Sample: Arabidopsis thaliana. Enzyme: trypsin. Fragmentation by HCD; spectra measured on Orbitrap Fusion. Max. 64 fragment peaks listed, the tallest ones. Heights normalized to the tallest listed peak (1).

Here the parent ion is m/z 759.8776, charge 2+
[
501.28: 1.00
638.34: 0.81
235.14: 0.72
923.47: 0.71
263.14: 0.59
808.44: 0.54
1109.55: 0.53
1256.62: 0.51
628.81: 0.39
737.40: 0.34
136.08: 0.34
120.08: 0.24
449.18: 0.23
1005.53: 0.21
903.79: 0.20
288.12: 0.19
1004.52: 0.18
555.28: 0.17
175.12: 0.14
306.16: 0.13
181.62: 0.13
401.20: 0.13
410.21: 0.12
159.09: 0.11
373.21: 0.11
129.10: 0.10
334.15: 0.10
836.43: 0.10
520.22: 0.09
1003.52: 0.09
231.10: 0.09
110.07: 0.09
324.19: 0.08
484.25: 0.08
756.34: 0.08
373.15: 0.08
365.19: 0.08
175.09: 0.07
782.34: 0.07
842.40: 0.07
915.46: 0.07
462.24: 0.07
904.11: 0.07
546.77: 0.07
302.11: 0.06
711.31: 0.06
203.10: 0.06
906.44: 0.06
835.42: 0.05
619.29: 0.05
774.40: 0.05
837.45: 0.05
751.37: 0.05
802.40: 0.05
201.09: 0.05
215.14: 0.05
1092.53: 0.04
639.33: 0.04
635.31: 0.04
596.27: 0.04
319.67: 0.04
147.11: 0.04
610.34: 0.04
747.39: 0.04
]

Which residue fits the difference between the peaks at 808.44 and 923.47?
For a gap of 115.03, the match is aspartate (D), with residue mass 115.03.

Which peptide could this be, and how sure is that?
YVFWDAVHPTQR (99%)

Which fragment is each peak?
110.07 imm. H, 120.08 imm. F, 136.08 imm. Y, 159.09 imm. W, 175.12 y1, 235.14 a2, 263.14 b2, 302.11 internal-WD, 306.16 internal-FW-CO, 334.15 internal-FW, 373.15 internal-WDA, 410.21 b3, 449.18 internal-FWD, 462.24 y8^2, 484.25 y4-NH3, 501.28 y4, 520.22 internal-FWDA, 546.77 y9-NH3^2, 555.28 y9^2, 628.81 y10^2, 638.34 y5, 711.31 b5, 737.40 y6, 782.34 b6, 808.44 y7, 906.44 y8-NH3, 923.47 y8, 1092.53 y9-NH3, 1109.55 y9, 1256.62 y10

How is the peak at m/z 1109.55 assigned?
The ion y9 accounts for m/z 1109.55: the last 9 residues (WDAVHPTQR), charge 1+.